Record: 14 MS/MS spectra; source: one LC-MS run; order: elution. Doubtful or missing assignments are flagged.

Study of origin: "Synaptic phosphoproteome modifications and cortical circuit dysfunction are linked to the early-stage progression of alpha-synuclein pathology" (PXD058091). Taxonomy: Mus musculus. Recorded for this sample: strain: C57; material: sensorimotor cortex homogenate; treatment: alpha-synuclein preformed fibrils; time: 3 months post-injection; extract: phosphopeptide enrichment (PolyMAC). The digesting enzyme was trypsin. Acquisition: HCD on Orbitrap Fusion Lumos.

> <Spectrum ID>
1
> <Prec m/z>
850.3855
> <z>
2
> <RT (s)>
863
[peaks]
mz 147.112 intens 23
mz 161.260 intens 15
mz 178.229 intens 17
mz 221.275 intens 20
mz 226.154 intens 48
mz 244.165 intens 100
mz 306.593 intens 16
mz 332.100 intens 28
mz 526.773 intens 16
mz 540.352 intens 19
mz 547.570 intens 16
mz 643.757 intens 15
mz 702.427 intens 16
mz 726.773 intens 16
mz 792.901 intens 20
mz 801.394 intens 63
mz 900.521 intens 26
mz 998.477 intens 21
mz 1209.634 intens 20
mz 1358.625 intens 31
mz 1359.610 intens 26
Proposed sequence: NGC(cam)QLEGPHS(ph)PAKPK (prob. 0.90)
Modifications: carbamidomethylation on C3 and phosphorylation on S10
Theoretical neutral mass: 1698.7549 Da
Matched intensity: 58%
Taxon: Mus musculus
Ion assignments:
| m/z | ion |
|---|---|
| 147.112 | y1 |
| 226.154 | y2-H2O |
| 244.165 | y2 |
| 332.100 | b3 |
| 540.352 | y5 |
| 801.394 | p-H3PO4^2 |
| 998.477 | y9 |
| 1358.625 | b13-H3PO4 |

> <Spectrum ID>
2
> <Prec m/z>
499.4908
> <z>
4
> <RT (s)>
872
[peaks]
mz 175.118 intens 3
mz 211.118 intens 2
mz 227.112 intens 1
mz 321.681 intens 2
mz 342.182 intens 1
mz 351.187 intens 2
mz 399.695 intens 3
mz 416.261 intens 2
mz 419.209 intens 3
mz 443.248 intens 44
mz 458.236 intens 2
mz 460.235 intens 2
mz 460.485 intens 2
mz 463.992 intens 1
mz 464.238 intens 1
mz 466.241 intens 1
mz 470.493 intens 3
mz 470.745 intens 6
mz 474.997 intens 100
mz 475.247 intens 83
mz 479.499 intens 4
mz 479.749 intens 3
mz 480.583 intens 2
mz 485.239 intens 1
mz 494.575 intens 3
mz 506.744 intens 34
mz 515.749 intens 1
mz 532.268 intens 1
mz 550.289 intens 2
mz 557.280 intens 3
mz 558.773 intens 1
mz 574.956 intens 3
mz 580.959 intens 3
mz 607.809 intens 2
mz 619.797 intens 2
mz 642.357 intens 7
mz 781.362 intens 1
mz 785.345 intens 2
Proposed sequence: ARTES(ph)RDVDSRPEIQR (prob. 0.80); else ART(ph)ESRDVDSRPEIQR (prob. 0.05)
Taxon: Mus musculus
Ion assignments (best match):
| m/z | ion |
|---|---|
| 175.118 | y1 |
| 211.118 | b2-NH3 |
| 321.681 | y5^2 |
| 342.182 | b6-H3PO4^2 |
| 399.695 | b7-H3PO4^2 |
| 416.261 | y3 |
| 443.248 | y7^2 |
| 458.236 | b4 |
| 474.997 | p-H3PO4^4 |
| 475.247 | p-H3PO4^4 13C |
| 506.744 | b9-H3PO4^2 |
| 550.289 | y9^2 |
| 607.809 | y10^2 |
| 642.357 | y5 |

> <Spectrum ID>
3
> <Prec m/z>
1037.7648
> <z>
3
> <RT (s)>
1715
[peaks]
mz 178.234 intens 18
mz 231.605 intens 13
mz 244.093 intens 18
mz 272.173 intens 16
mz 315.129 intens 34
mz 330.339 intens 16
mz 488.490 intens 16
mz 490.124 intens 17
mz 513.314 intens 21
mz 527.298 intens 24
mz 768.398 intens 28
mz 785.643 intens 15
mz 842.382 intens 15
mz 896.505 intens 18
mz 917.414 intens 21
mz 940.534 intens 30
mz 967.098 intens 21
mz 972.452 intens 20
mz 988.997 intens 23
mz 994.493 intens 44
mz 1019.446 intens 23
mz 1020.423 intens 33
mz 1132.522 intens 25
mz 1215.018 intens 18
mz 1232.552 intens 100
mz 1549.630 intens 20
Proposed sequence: KRLDC(cam)EDVTDPSTEHS(ph)S(ph)PEGPSPGPTR (prob. 0.20); else KRLDC(cam)EDVTDPS(ph)TEHSS(ph)PEGPSPGPTR (prob. 0.20); else KRLDC(cam)EDVTDPST(ph)EHSS(ph)PEGPSPGPTR (prob. 0.10)
Ion assignments (best match):
| m/z | ion |
|---|---|
| 513.314 | b4 |
| 527.298 | y5 |
| 768.398 | y8 |
| 917.414 | b7 |
| 994.493 | y10 |
| 1232.552 | b10 |

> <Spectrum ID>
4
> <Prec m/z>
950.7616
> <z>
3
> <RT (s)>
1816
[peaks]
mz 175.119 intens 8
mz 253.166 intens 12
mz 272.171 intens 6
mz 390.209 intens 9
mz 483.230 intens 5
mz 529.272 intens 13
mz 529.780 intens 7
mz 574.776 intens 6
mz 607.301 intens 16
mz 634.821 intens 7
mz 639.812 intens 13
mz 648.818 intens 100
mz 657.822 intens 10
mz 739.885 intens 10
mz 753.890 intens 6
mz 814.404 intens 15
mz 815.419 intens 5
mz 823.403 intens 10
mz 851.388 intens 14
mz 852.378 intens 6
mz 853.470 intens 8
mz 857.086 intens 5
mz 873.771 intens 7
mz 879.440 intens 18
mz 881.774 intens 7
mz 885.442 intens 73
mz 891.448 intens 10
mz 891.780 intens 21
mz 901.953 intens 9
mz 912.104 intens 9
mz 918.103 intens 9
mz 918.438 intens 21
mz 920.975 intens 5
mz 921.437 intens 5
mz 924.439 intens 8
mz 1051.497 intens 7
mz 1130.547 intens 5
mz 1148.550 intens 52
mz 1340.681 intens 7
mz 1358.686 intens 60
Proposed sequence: LREQGTESRSS(ph)T(ph)PLPTVSSSAENTR (prob. 0.50); else LREQGTESRS(ph)ST(ph)PLPTVSSSAENTR (prob. 0.35)
Taxon: Mus musculus
Ion assignments (best match):
| m/z | ion |
|---|---|
| 175.119 | y1 |
| 253.166 | b2-NH3 |
| 390.209 | y3 |
| 529.272 | b9^2 |
| 574.776 | y11^2 |
| 607.301 | b11-H3PO4^2 |
| 814.404 | b7 |
| 851.388 | y8 |
| 918.103 | p-H3PO4^3 |
| 918.438 | p-H3PO4^3 13C |
| 1051.497 | y10 |
| 1130.547 | y11-H2O |
| 1148.550 | y11 |
| 1340.681 | y13-H2O |
| 1358.686 | y13 |

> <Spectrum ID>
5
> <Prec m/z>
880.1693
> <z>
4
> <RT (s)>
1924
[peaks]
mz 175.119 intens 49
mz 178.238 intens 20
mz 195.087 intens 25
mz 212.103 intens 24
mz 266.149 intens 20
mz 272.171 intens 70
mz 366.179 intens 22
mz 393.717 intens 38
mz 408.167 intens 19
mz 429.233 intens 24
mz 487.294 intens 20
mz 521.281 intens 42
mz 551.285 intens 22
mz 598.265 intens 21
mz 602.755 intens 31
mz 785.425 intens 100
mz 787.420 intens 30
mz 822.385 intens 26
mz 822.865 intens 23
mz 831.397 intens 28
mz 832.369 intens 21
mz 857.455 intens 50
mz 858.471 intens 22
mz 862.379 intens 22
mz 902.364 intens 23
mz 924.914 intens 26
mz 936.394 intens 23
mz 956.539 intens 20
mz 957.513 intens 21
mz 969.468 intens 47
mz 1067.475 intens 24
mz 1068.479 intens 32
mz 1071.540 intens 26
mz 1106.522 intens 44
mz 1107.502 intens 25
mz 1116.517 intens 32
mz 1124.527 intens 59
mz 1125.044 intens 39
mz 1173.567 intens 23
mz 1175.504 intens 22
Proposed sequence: KPHSAPPAAVDTPNTGQGSSQTALHDS(ph)PSNQIAR (prob. 0.90)
Modifications: phosphorylation on S27
Theoretical neutral mass: 3516.6383 Da
Matched intensity: 49%
Taxon: Mus musculus
Ion assignments:
| m/z | ion |
|---|---|
| 175.119 | y1 |
| 212.103 | PN internal |
| 266.149 | APP internal |
| 393.717 | b8^2 |
| 429.233 | b9^2 |
| 487.294 | y4 |
| 521.281 | b5 |
| 602.755 | y10^2 |
| 785.425 | y7 |
| 857.455 | b9 |
| 924.914 | y17^2 |
| 956.539 | b10 |
| 969.468 | y9-H3PO4 |
| 1071.540 | b11 |
| 1106.522 | y10-H3PO4 |
| 1124.527 | y22-H3PO4^2 |

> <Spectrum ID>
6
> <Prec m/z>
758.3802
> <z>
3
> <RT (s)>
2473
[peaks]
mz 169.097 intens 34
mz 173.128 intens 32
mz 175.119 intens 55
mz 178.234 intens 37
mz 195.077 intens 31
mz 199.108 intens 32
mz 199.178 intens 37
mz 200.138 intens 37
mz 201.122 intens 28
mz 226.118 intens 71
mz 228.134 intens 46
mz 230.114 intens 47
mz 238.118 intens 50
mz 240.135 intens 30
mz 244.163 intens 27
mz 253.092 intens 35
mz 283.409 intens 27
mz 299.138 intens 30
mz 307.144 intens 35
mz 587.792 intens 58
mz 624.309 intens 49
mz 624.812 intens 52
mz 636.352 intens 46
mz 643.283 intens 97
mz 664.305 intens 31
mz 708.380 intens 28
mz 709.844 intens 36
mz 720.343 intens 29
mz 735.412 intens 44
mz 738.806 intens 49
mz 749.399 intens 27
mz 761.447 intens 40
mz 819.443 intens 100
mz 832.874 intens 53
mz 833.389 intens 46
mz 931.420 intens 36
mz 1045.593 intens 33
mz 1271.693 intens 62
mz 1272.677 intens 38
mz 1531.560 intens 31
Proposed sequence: NSS(ph)PAVPAPTPEGVQAVNTTKK (prob. 0.45); else NS(ph)SPAVPAPTPEGVQAVNTTKK (prob. 0.15)
Ion assignments (best match):
| m/z | ion |
|---|---|
| 636.352 | y12^2 |
| 735.412 | y14^2 |
| 761.447 | y7 |
| 819.443 | y16^2 |
| 1045.593 | y10 |
| 1271.693 | y12 |

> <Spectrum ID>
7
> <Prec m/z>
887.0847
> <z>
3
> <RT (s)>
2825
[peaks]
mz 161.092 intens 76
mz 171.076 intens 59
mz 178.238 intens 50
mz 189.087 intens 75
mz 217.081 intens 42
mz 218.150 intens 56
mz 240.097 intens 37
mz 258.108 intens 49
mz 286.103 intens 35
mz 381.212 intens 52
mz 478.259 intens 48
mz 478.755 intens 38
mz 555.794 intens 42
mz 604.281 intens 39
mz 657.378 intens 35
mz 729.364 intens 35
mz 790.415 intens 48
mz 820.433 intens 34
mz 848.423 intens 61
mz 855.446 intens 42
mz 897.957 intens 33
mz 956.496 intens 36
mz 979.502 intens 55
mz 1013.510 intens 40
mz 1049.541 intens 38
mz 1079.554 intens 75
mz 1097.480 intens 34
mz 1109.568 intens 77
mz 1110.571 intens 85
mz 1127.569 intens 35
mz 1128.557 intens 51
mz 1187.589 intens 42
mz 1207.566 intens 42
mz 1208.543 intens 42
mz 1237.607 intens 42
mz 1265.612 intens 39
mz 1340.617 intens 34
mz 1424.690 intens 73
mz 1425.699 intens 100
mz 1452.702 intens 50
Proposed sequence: TSSESIYSRPGSSIPGS(ph)PGHTIYAK (prob. 0.45); else TSSESIYSRPGSSIPGSPGHT(ph)IYAK (prob. 0.10)
Ion assignments (best match):
| m/z | ion |
|---|---|
| 161.092 | a2 |
| 171.076 | b2-H2O |
| 189.087 | b2 |
| 218.150 | y2 |
| 258.108 | b3-H2O |
| 381.212 | y3 |
| 478.259 | y9-H3PO4^2 |
| 604.281 | y11^2 |
| 1109.568 | y11-H3PO4 |
| 1110.571 | y11-H3PO4 13C |
| 1207.566 | y11 |
| 1452.702 | b14 |

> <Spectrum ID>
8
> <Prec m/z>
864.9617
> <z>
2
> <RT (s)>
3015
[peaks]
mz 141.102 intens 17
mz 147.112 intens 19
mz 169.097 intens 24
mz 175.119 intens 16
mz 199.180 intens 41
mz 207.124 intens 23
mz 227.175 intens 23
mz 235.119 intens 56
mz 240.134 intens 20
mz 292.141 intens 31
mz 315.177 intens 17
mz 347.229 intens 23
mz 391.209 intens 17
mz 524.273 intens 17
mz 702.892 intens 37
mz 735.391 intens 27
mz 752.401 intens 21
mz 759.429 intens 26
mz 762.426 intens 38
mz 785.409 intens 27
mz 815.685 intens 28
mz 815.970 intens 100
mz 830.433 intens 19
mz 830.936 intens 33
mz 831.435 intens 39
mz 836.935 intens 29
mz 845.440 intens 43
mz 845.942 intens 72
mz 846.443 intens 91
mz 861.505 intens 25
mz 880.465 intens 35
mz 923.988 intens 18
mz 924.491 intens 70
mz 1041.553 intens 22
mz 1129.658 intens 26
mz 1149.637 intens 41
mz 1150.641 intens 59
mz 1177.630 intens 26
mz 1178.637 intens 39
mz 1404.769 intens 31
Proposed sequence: ILSSTAS(ph)KVSSAGLSLK (prob. 0.70); else ILSS(ph)TASKVSSAGLSLK (prob. 0.05); else ILSST(ph)ASKVSSAGLSLK (prob. 0.05)
Taxon: Mus musculus
Ion assignments (best match):
| m/z | ion |
|---|---|
| 147.112 | y1 |
| 199.180 | a2 |
| 227.175 | b2 |
| 347.229 | y3 |
| 702.892 | y15-H3PO4^2 |
| 759.429 | y16-H3PO4^2 |
| 762.426 | y8 |
| 815.970 | p-H3PO4^2 |
| 861.505 | y9 |
| 1129.658 | y12-H3PO4 |
| 1404.769 | y15-H3PO4 |

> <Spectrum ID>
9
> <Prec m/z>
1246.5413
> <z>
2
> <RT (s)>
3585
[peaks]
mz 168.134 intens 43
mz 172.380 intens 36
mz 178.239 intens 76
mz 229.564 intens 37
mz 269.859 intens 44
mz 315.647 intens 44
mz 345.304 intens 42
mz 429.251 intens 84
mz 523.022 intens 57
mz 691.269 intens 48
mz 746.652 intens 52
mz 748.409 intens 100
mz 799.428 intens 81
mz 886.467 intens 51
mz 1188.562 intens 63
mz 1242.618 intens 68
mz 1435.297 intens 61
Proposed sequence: S(ph)SSLDMTPYSTPQMSPATTPANK (prob. 0.10); else SSSLDMTPY(ph)STPQMSPATTPANK (prob. 0.10); else SSSLDMT(ph)PYSTPQMSPATTPANK (prob. 0.10); else SSSLDMTPYST(ph)PQMSPATTPANK (prob. 0.10)
Ion assignments (best match):
| m/z | ion |
|---|---|
| 429.251 | y4 |
| 799.428 | y8 |
| 886.467 | y9 |
| 1242.618 | y12 |

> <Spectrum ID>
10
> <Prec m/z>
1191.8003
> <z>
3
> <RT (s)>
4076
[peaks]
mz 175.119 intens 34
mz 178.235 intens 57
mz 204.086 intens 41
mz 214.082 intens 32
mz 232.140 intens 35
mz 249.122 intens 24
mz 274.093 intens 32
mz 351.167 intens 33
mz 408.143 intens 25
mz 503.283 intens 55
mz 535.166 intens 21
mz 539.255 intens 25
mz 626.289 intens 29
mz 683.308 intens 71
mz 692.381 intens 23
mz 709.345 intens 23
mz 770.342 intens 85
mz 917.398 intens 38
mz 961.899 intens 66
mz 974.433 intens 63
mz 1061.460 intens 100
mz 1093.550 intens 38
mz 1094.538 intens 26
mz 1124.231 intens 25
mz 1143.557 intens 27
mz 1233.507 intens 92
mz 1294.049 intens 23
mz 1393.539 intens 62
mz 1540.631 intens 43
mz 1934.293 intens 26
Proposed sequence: SSGFYEDPSSTGGPDS(ph)PPSTFC(cam)GDSGFSGSGSYGR (prob. 0.25); else SS(ph)GFYEDPSSTGGPDSPPSTFC(cam)GDSGFSGSGSYGR (prob. 0.15); else SSGFYEDPS(ph)STGGPDSPPSTFC(cam)GDSGFSGSGSYGR (prob. 0.15); else S(ph)SGFYEDPSSTGGPDSPPSTFC(cam)GDSGFSGSGSYGR (prob. 0.10)
Ion assignments (best match):
| m/z | ion |
|---|---|
| 175.119 | y1 |
| 214.082 | b3-H2O |
| 232.140 | y2 |
| 249.122 | TF internal |
| 539.255 | y5 |
| 626.289 | y6 |
| 683.308 | y7 |
| 770.342 | y8 |
| 917.398 | y9 |
| 961.899 | y19^2 |
| 974.433 | y10 |
| 1061.460 | y11 |
| 1233.507 | y13 |
| 1393.539 | y14 |

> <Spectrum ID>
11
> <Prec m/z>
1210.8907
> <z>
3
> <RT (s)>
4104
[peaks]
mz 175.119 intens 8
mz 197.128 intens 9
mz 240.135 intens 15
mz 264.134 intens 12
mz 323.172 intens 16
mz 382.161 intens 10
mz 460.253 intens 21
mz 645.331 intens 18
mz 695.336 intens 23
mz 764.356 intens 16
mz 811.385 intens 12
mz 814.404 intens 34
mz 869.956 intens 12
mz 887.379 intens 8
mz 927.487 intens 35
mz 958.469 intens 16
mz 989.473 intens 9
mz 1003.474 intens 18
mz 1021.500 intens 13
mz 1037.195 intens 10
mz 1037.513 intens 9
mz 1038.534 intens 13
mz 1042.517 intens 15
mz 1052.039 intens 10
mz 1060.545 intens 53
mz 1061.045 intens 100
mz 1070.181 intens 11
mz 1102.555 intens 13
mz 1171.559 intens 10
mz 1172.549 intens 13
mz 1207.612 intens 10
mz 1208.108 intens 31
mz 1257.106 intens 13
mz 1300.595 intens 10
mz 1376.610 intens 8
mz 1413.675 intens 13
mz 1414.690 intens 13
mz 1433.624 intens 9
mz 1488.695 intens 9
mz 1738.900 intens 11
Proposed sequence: EKS(ph)PPDQSAVPNT(ph)PPSTPVKLEEDLPQEPTSR (prob. 0.70); else EKSPPDQS(ph)AVPNT(ph)PPSTPVKLEEDLPQEPTSR (prob. 0.15)
Taxon: Mus musculus
Ion assignments (best match):
| m/z | ion |
|---|---|
| 175.119 | y1 |
| 240.135 | b2-H2O |
| 460.253 | y4 |
| 764.356 | b7-H3PO4 |
| 814.404 | y7 |
| 927.487 | y8 |
| 1021.500 | b10-H3PO4 |
| 1042.517 | y9 |
| 1052.039 | y19-NH3^2 |
| 1060.545 | y19^2 |
| 1061.045 | y19^2 13C |
| 1171.559 | y10 |
| 1207.612 | y22-H3PO4^2 |
| 1300.595 | y11 |
| 1413.675 | y12 |
| 1414.690 | y12 13C |

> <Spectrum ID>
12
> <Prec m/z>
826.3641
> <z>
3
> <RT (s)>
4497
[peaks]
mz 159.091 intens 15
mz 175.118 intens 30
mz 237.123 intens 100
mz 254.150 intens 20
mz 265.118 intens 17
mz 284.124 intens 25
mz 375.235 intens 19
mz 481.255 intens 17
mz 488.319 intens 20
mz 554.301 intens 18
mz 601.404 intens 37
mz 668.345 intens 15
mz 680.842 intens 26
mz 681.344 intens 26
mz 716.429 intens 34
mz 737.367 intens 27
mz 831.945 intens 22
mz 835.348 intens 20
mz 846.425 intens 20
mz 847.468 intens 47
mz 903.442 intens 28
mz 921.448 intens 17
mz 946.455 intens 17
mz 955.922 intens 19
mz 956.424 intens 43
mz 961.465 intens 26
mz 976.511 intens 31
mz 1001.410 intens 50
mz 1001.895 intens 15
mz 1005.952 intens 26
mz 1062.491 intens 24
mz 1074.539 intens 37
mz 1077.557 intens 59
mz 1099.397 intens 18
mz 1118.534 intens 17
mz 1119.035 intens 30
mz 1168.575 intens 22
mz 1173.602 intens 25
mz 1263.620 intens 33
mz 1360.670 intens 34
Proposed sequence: SRQS(ph)LNS(ph)PSPGETEMDLLVTR (prob. 0.55); else S(ph)RQSLNS(ph)PSPGETEMDLLVTR (prob. 0.40)
Ion assignments (best match):
| m/z | ion |
|---|---|
| 175.118 | y1 |
| 284.124 | PGE internal |
| 375.235 | y3 |
| 488.319 | y4 |
| 554.301 | b5-H3PO4 |
| 601.404 | y5 |
| 668.345 | b6-H3PO4 |
| 680.842 | y12^2 |
| 681.344 | y12^2 13C |
| 716.429 | y6 |
| 835.348 | b7-H3PO4 |
| 847.468 | y7 |
| 976.511 | y8 |
| 1077.557 | y9 |
| 1099.397 | b9-H2O |
| 1263.620 | y11 |
| 1360.670 | y12 |

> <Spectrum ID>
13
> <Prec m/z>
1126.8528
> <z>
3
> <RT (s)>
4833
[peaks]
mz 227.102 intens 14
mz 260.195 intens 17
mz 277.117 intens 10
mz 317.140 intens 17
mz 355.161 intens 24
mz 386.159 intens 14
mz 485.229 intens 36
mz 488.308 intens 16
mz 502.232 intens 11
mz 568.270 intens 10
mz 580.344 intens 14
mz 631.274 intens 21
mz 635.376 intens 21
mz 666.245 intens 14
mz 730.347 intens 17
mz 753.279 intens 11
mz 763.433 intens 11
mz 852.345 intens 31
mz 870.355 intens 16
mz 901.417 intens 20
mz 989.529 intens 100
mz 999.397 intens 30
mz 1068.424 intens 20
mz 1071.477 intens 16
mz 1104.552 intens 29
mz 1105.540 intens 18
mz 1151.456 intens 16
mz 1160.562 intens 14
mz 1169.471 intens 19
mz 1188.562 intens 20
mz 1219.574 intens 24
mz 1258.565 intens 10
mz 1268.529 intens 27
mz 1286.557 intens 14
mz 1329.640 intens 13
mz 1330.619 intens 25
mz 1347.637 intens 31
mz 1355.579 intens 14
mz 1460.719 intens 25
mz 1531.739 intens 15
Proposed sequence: RC(cam)S(ph)VTSVESTVSSGTQTAIQDDPEQFEVIK (prob. 0.98)
Modifications: carbamidomethylation on C2 and phosphorylation on S3
Theoretical neutral mass: 3377.5334 Da
Matched intensity: 88%
Taxon: Mus musculus
Ion assignments:
| m/z | ion |
|---|---|
| 227.102 | PE internal |
| 260.195 | y2 |
| 277.117 | FE internal |
| 317.140 | b2 |
| 355.161 | PEQ internal |
| 386.159 | b3-H3PO4 |
| 485.229 | b4-H3PO4 |
| 488.308 | y4 |
| 502.232 | PEQF internal |
| 631.274 | PEQFE internal |
| 635.376 | y5 |
| 666.245 | b5-H2O |
| 753.279 | b6-H2O |
| 763.433 | y6 |
| 852.345 | b7-H2O |
| 870.355 | b7 |
| 901.417 | b8-H3PO4 |
| 989.529 | y8 |
| 999.397 | b8 |
| 1068.424 | b9-H2O |
| 1071.477 | b20-H2O^2 |
| 1104.552 | y9 |
| 1169.471 | b10-H2O |
| 1188.562 | b11-H3PO4 |
| 1219.574 | y10 |
| 1268.529 | b11-H2O |
| 1286.557 | b11 |
| 1329.640 | y11-H2O |
| 1330.619 | y11-NH3 |
| 1347.637 | y11 |
| 1355.579 | b12-H2O |
| 1460.719 | y12 |
| 1531.739 | y13 |

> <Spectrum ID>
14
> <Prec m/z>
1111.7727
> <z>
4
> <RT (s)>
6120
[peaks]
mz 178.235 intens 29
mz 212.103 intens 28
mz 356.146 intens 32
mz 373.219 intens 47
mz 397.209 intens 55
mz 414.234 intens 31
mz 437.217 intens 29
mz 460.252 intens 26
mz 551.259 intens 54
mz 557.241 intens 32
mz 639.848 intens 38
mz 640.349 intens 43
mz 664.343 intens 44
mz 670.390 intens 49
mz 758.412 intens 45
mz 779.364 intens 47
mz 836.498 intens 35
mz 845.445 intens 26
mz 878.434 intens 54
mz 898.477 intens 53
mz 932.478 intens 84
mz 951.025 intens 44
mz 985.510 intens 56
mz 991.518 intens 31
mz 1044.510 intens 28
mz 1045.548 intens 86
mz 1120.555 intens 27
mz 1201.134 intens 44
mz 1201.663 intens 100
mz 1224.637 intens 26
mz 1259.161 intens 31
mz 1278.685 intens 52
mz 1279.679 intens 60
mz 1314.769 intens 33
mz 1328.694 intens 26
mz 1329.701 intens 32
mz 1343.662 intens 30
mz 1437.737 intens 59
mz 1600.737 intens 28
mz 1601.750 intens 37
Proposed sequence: (pyro)-QLTAC(cam)PELPHNVQEILGLAQPEEPSS(ph)PS(ph)PPVSPMPLSPTR (prob. 0.40); else (pyro)-QLTAC(cam)PELPHNVQEILGLAQPEEPS(ph)S(ph)PSPPVSPMPLSPTR (prob. 0.30); else (pyro)-QLTAC(cam)PELPHNVQEILGLAQPEEPS(ph)SPS(ph)PPVSPMPLSPTR (prob. 0.15)
Taxon: Mus musculus
Ion assignments (best match):
| m/z | ion |
|---|---|
| 356.146 | PEE internal |
| 373.219 | y3 |
| 397.209 | b4 |
| 460.252 | y4 |
| 557.241 | b5 |
| 639.848 | y12^2 |
| 640.349 | y12^2 13C |
| 670.390 | y6 |
| 898.477 | y8 |
| 985.510 | y9 |
| 1278.685 | y12 |
| 1279.679 | y12 13C |
| 1343.662 | b12 |
| 1600.737 | b14 |
| 1601.750 | b14 13C |